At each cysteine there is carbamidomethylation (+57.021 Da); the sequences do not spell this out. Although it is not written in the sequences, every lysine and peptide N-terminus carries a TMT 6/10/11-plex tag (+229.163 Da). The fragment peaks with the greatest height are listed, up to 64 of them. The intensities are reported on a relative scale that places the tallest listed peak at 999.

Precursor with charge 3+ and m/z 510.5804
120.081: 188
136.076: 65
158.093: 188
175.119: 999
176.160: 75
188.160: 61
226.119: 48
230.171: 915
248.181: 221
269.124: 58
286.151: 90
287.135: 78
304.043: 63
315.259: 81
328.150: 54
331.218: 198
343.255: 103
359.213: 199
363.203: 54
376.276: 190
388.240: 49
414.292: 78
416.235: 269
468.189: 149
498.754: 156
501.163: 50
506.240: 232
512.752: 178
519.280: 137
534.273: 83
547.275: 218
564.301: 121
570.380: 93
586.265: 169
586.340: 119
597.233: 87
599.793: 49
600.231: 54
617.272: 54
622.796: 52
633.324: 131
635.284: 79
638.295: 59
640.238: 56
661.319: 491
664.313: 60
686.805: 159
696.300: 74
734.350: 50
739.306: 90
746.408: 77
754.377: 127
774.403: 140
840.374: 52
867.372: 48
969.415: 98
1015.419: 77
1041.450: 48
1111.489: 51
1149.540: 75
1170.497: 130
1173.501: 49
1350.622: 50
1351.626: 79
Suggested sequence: EGMNIVEAMER with a sodium ion in place of a proton (+21.982 Da) (unlocalised) (90%)
Peak labels:
175.12 → y1
230.17 → tag ion
661.32 → b4
416.24 → b2
506.24 → y4
547.28 → b3
359.21 → b1
331.22 → a1
158.09 → y1-NH3
586.27 → y10^2+
774.40 → b5
519.28 → a3
633.32 → a4
739.31 → y6-NH3
286.15 → y2-H2O
287.14 → y2-NH3
746.41 → a5
640.24 → y5-NH3
388.24 → a2

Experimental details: Derived from Mus musculus. Conditions of this sample: material: liver. Enzyme used for proteolysis: trypsin. Spectrometer: Q Exactive HF.